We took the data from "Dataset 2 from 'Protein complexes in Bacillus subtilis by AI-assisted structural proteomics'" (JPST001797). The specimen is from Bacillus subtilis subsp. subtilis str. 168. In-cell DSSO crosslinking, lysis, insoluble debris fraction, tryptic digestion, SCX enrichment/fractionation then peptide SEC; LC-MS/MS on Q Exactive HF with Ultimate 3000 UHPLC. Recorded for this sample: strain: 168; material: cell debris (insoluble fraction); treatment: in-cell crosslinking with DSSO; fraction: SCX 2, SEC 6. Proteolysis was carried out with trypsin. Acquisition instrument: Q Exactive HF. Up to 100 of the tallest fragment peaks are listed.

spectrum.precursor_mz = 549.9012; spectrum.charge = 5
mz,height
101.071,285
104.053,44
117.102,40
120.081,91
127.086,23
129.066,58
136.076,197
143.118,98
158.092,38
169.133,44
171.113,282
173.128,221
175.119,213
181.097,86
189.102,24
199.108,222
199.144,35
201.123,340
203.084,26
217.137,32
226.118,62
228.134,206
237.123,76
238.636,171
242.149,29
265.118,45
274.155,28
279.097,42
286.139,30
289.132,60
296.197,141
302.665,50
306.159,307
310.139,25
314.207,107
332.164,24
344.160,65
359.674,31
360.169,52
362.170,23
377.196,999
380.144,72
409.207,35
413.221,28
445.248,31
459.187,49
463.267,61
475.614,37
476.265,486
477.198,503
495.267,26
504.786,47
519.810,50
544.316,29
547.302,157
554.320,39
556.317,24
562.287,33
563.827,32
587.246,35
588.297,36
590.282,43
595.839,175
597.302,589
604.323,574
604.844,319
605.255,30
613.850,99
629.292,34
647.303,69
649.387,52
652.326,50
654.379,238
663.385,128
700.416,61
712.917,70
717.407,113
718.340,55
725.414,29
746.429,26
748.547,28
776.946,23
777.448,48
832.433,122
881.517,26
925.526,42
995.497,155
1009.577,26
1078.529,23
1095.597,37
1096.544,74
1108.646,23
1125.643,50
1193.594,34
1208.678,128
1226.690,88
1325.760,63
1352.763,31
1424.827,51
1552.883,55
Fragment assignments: [(101.071, "Q immonium"), (104.053, "M immonium"), (129.066, "internal GA"), (136.076, "Y immonium"), (143.118, "internal IG-CO"), (158.092, "y(1)-NH3"), (171.113, "internal IG"), (173.128, "a(2)"), (175.119, "y(1)"), (181.097, "internal PT-H2O"), (189.102, "y(3)++"), (199.108, "internal PT"), (199.144, "internal VV"), (201.123, "b(2)"), (203.084, "internal AM"), (226.118, "internal PQ"), (228.134, "internal VQ"), (237.123, "internal TY-CO"), (238.636, "y(4)++"), (242.149, "internal QL"), (265.118, "internal TY"), (274.155, "y(5)++"), (279.097, "internal YD"), (286.139, "internal DIG"), (289.132, "y(2)-NH3"), (296.197, "b(3)-H2O"), (302.665, "y(6)++"), (306.159, "y(2)"), (314.207, "b(3)"), (332.164, "internal SLM"), (344.160, "internal PTY-H2O"), (360.169, "y(3)-NH3"), (362.170, "internal PTY"), (377.196, "y(3)"), (380.144, "internal TYD"), (445.248, "b(4)"), (463.267, "b(8)++"), (476.265, "y(4)"), (477.198, "internal PTYD"), (519.810, "b(9)++"), (544.316, "b(5)"), (547.302, "y(5)"), (554.320, "b(10)-H2O++"), (588.297, "y(11)-H2O++"), (590.282, "internal PTYDI"), (597.302, "y(11)++"), (604.323, "y(6)"), (604.844, "b(11)-H2O++"), (613.850, "b(11)++"), (647.303, "internal PTYDIG"), (652.326, "y(12)-H2O++"), (654.379, "b(12)-H2O++"), (663.385, "b(12)++"), (700.416, "b(6)"), (712.917, "b(13)++"), (717.407, "y(7)"), (776.946, "b(14)++"), (832.433, "y(8)"), (925.526, "b(8)"), (995.497, "y(9)"), (1078.529, "y(10)-H2O"), (1096.544, "y(10)"), (1125.643, "b(10)"), (1193.594, "y(11)"), (1208.678, "b(11)-H2O"), (1226.690, "b(11)"), (1325.760, "b(12)"), (1424.827, "b(13)"), (1552.883, "b(14)")]
Best match: LSLMVRPQLSTVVQPTYDIGAVAMR - 99%
Modifications: none; Calculated monoisotopic mass: 2744.4717 Da; Precursor error: -0.8 ppm; Share of listed intensity explained: 88%; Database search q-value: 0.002; Order not shown by the fragments: L1-S2, P7-Q8